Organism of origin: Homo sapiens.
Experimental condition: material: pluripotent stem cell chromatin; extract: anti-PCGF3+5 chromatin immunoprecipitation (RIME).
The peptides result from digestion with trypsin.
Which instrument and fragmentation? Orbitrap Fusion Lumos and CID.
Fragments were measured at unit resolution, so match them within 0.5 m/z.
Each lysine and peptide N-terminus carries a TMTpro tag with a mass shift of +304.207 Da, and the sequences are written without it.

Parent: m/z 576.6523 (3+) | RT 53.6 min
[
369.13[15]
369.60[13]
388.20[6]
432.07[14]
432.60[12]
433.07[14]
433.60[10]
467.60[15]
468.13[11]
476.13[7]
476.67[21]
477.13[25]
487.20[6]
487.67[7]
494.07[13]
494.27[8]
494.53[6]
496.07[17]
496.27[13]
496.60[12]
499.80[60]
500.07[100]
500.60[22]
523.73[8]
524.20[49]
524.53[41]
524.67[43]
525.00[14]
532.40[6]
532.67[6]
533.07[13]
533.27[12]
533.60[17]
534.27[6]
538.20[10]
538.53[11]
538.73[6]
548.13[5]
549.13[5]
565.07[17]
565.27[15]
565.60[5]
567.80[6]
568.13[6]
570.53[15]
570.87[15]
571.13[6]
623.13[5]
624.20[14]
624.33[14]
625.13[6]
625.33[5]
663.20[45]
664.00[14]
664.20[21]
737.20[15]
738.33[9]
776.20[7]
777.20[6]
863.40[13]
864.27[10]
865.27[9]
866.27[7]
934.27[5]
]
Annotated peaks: 524.20 (b7-H2O^2+), 663.20 (y7), 533.60 (b7^2+), 570.87 (p-H2O^3+), 664.00 (y7 13C), 496.27 (y11^2+), 863.40 (y9), 432.60 (y9^2+ or y13^3+), 388.20 (y4-H2O)
Peptide: Q(deam)RFGASLGSLSSGR
Match confidence: more likely than not
Alternative assignments: QR(cit)FGASLGSLSSGR - less likely; QRFGASLGSLSSGR picked at isotope +1 - less likely
Precursor neutral mass: 1726.935 Da